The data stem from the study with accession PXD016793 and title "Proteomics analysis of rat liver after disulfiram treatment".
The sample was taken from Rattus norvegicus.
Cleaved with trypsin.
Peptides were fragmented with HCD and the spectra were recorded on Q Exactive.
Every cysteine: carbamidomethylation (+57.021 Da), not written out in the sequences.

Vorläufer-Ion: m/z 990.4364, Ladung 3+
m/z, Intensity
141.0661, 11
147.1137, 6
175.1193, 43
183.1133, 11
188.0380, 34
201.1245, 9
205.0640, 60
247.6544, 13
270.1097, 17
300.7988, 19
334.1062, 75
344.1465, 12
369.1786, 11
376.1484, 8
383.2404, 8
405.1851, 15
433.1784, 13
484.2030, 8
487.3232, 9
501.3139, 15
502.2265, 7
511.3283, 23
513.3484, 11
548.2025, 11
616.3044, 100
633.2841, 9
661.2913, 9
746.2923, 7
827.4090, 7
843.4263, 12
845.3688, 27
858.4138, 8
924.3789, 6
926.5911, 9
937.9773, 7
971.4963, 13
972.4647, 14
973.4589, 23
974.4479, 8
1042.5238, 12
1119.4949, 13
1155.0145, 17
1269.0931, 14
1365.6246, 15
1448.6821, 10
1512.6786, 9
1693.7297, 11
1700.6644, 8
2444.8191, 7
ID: GM[+15.9949]EVDIASGMAIEHM[+15.9949]CYAQNIPTQDR
Confidence: fair, 80%
Close rivals: GM[+15.9949]EVDIASGM[+15.9949]AIEHMCYAQNIPTQDR (speculative, 15%)
Protein match: Enoyl Coenzyme A hydratase domain containing 2 (Predicted), isoform CRA_a (Echdc2, A6JYU2); Residues: 253-278; Species: Rattus norvegicus
Peak assignments for the leading candidate:
616.30	y5
334.11	b3
205.06	b2
175.12	y1
270.11	b3-CH4SO
1155.01	y20(2+)
1365.62	y11
433.18	b4
971.50	y8
1119.49	y19(2+)
843.43	y7
1042.52	y9
344.15	int(EVD)
141.07	b2-CH4SO
369.18	b4-CH4SO
548.20	b5
661.29	b6
1512.68	y12
484.20	b5-CH4SO
502.23	y4-NH3